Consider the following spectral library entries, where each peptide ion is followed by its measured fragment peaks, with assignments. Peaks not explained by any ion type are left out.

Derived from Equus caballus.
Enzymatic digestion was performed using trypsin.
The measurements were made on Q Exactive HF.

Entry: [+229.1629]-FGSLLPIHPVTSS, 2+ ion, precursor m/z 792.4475
```text
110.072 (100) imm(H)
120.081 (9) imm(F)
193.082 (3) y2
230.170 (49) tag ion
280.165 (3) int(PVT-18)
294.129 (6) y3
298.176 (12) int(PVT)
348.203 (3) int(PIH)
377.238 (3) b1
385.208 (3) int(PVTS)
490.251 (9) y5
521.292 (14) b3
547.832 (5) b8^2
606.381 (9) a4
609.299 (6) y6-18
634.376 (33) b4
719.466 (8) a5
747.460 (70) b5
844.512 (10) b6
929.601 (8) a7
957.596 (29) b7
1066.669 (3) a8
1094.657 (4) b8
```
Chance of being right: 0.99

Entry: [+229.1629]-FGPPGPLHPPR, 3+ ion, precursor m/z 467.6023
```text
110.072 (97) imm(H)
112.087 (16) imm(R-17)
120.081 (16) imm(F)
158.092 (11) y1-17
175.119 (67) y1
183.149 (14) int(PL-28)
211.144 (11) int(PL)
230.170 (100) tag ion
235.119 (8) int(HP)
253.645 (6) y4^2
255.145 (7) y2-17
272.171 (11) y2
349.244 (7) a1
351.214 (6) y3-18
352.198 (21) y3-17
369.224 (68) y3
377.239 (15) b1
434.260 (92) b2
506.283 (24) y4
531.313 (13) b3
619.367 (11) y5
657.394 (11) a5
685.387 (61) b5
716.422 (9) y6
773.443 (10) y7
867.527 (16) a7
870.494 (9) y8
895.523 (8) b7
```
Chance of being right: 0.99

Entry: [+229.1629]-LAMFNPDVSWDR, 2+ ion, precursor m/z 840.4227
```text
120.081 (20) imm(F)
158.092 (7) y1-17
159.092 (18) imm(W)
175.119 (68) y1
212.103 (5) int(NP)
213.087 (13) int(PD)
230.170 (100) tag ion
246.124 (4) int(SW-28)
262.118 (5) int(FN)
273.119 (10) y2-17
274.119 (5) int(SW)
312.155 (5) int(PDV)
315.259 (27) a1
343.254 (38) b1
386.296 (8) a2
399.187 (4) int(PDVS)
414.291 (34) b2
459.199 (5) y3-17
517.337 (5) a3
545.332 (29) b3
563.257 (8) y4
662.325 (59) y5
664.404 (6) a4
692.400 (18) b4
778.447 (5) a5
806.443 (31) b5
857.379 (4) y7-17
874.402 (12) y7
971.423 (4) y8-17
988.449 (10) y8
1018.523 (26) b7
1135.517 (11) y9
1204.621 (4) b9
1266.557 (10) y10
1337.594 (21) y11
```
Chance of being right: 0.99

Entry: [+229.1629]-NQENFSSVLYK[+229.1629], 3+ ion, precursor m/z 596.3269
```text
120.081 (63) imm(F)
136.076 (12) imm(Y)
230.170 (100) tag ion
344.213 (9) b1
376.275 (52) y1
472.272 (21) b2
539.339 (73) y2
601.312 (25) b3
652.422 (37) y3
687.362 (5) a4
715.356 (52) b4
751.491 (6) y4
834.429 (7) a5
838.524 (7) y5
862.423 (10) b5
949.458 (6) b6
1018.478 (21) b7-18
1036.490 (10) b7
```
Chance of being right: 0.99